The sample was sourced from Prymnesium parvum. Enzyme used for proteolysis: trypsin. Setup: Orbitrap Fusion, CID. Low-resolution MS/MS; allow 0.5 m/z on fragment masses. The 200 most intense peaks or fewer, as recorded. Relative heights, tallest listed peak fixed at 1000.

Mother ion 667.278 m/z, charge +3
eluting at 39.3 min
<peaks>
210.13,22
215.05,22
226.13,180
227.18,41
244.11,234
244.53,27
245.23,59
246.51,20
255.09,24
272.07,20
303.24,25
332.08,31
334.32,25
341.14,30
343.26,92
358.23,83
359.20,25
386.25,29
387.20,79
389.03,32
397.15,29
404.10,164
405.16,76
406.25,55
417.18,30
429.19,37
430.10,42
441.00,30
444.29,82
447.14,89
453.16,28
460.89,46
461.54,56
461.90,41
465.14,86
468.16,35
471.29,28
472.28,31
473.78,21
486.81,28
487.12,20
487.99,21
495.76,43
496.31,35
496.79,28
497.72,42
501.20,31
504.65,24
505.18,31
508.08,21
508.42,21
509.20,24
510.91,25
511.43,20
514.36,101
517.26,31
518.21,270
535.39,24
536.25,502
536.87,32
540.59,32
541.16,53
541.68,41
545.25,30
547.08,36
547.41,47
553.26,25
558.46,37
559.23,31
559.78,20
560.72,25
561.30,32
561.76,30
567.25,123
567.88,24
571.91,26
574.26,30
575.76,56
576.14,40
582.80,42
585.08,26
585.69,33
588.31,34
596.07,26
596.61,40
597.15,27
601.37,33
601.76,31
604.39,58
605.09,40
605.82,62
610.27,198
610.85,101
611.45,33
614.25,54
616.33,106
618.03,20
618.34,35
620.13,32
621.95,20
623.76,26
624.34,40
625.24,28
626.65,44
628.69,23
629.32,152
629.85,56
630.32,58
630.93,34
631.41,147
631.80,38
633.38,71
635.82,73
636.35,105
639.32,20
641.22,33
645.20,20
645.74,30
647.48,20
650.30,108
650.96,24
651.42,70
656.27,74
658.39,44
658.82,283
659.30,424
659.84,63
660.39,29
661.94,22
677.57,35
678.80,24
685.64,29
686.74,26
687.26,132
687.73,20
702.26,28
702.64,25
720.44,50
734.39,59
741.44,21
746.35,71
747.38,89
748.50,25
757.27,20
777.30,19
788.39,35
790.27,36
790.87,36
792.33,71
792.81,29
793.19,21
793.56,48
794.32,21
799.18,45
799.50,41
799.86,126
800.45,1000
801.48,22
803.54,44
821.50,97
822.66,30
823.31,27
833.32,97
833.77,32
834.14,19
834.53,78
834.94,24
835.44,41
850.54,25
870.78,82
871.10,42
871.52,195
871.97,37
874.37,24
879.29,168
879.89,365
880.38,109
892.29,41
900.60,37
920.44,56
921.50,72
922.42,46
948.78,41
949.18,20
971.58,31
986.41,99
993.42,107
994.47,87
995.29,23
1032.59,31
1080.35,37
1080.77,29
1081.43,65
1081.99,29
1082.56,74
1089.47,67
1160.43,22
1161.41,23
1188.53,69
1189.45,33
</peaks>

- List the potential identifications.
    DKC[Carbamidomethyl]PQYQSC[Carbamidomethyl]SDC[Carbamidomethyl]LNPK [confident]

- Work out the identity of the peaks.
  y3 +NPK = 358.23 | y4 +L = 471.29 | y5 +C[Carbamidomethyl] = 631.41 | y6 +D = 746.35 | y7 +S = 833.32 | y8 +C[Carbamidomethyl] = 993.42 | b3 +DKC[Carbamidomethyl] = 404.10 | b4 +P = 501.20 | b5 +Q = 629.32 | b6 +Y = 792.33 | b7 +Q = 920.44 | b2-H2O or y2-H2O = 226.13 | y2 or b2 = 244.11 | b14 2+ or y14 2+ = 879.29 | y3 13C = 359.20

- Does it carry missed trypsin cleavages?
  The sequence shows 1: after K2.

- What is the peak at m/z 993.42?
  For m/z 993.42, the assignment is y8: the last 8 residues (CSDCLNPK), charge 1+.

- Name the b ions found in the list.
  b3, b4, b5, b6 and b7.